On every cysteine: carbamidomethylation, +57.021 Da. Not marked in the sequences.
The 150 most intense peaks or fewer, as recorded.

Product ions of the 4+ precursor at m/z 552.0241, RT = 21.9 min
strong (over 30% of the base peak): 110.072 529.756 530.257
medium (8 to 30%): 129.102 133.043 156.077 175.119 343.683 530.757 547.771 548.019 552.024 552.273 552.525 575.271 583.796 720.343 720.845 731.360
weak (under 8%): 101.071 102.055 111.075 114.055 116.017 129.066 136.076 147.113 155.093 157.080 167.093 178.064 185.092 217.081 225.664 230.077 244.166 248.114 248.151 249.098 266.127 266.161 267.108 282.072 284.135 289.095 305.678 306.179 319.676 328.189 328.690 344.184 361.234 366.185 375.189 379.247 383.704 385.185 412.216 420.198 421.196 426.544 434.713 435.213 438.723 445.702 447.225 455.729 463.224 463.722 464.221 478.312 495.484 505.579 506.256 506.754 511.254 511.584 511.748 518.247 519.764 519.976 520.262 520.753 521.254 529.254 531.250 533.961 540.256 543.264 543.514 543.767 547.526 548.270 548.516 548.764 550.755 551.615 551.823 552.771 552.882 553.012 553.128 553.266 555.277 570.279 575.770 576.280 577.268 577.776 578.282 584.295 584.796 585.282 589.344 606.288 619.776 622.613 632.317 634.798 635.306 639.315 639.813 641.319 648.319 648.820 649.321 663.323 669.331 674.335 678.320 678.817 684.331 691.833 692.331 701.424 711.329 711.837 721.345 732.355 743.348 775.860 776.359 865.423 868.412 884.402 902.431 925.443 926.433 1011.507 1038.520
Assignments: y1 = 156.08; y2 = 284.14; y3 = 421.20; y4 = 518.25; y5 = 575.27; y6 = 674.34; y7 = 731.36; y7²⁺ = 366.19; y8 = 868.41; y8²⁺ = 434.71; y9 = 925.44; y9²⁺ = 463.22; y10 = 1038.52; y10²⁺ = 519.76; y11²⁺ = 555.28; y12²⁺ = 583.80; y13²⁺ = 648.32; y14²⁺ = 691.83; y15²⁺ = 720.34; b2 = 266.16; b3 = 379.25; b4 = 478.31; b5²⁺ = 319.68; b6²⁺ = 383.70; b7²⁺ = 412.22; b8²⁺ = 455.73; b9²⁺ = 520.26; b10²⁺ = 548.76; b13²⁺ = 669.33; b15³⁺ = 511.25; b19³⁺ = 641.32; y2-H2O = 266.13; y2-NH3 = 267.11; y13-H2O²⁺ = 639.32; y15-H2O²⁺ = 711.33; y15-NH3²⁺ = 711.84; y16-NH3²⁺ = 775.86; b2-H2O = 248.15; b3-H2O = 361.23; b6-NH3²⁺ = 375.19; b8-NH3²⁺ = 447.23; b9-NH3²⁺ = 511.75; b10-NH3²⁺ = 540.26; b12-NH3²⁺ = 632.32; precursor-H2O⁴⁺ = 547.53; precursor-NH3⁴⁺ = 547.77; precursor⁴⁺ = 552.02; internal GA = 129.07; internal SE = 217.08; internal CQ = 289.10; internal GPHQ = 420.20; imm(Q) = 101.07; imm(E) = 102.06; imm(H) = 110.07; imm(C(cam)) = 133.04; imm(H)+i = 111.08; y1+i = 157.08; y8²⁺+i = 435.21; y9²⁺+i = 463.72; y9²⁺+2i = 464.22; b15³⁺+i = 511.58; precursor-NH3⁴⁺+i = 548.02; precursor-NH3⁴⁺+2i = 548.27; precursor-NH3⁴⁺+3i = 548.52; precursor⁴⁺+i = 552.27; precursor⁴⁺+2i = 552.53; precursor⁴⁺+3i = 552.77; y12²⁺+i = 584.30; y12²⁺+2i = 584.80; y13-H2O²⁺+i = 639.81; y13²⁺+i = 648.82; y13²⁺+2i = 649.32; y14²⁺+i = 692.33; y15²⁺+i = 720.85; y15²⁺+2i = 721.35; y16-NH3²⁺+i = 776.36
Top hit: HKLVCQGSEGALGHGVGPHQH [99%]
Calculated monoisotopic mass: 2204.0658 Da | Precursor error: +0.7 ppm | Explained intensity: 50% | Organism: Homo sapiens

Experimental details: Source organism: Homo sapiens. Experimental condition: strain: HEK293T; medium: DMEM with 10% fetal calf serum and 2 mM glutamine; method: Q Exactive, HCD, label-free. Tandem mass spectra were obtained by HCD.